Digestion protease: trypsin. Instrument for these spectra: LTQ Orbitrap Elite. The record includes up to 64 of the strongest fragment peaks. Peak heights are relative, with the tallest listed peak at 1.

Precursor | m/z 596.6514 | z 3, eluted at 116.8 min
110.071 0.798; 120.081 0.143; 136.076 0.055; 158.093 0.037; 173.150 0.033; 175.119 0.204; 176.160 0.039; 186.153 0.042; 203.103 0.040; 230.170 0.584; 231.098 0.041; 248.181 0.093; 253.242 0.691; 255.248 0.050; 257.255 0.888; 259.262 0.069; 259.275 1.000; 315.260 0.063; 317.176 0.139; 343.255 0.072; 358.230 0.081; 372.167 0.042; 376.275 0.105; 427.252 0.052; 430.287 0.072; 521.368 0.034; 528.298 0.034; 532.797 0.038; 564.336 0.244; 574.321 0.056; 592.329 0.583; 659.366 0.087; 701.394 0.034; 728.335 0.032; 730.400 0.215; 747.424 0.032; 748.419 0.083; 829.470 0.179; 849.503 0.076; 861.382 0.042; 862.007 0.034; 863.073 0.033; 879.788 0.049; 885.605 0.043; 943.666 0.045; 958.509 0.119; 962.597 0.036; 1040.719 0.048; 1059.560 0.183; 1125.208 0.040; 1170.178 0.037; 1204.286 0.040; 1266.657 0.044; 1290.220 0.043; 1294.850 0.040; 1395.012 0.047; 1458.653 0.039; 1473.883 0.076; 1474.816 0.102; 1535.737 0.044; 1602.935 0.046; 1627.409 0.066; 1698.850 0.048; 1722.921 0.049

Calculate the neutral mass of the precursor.
1786.932 Da, where the mass equals 3 times (m/z − 1.00728).

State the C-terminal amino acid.
Arginine, i.e. R.

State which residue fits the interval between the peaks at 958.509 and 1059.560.
Difference 101.051, in line with threonine (T) (residue mass 101.048).

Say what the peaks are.
  110.07 Imm-H
  120.08 Imm-F
  158.09 y1-NH3
  175.12 y1
  230.17 cleaved tag
  358.23 b1
  372.17 int SFH
  427.25 b2-H2O
  528.30 y4-NH3
  564.34 a3
  574.32 b3-H2O
  592.33 b3
  659.37 y5
  730.40 y6
  829.47 y7
  958.51 y8
  1059.56 y9

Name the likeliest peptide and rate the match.
[TMT6plex]-QSFHTEVANWIAR (high)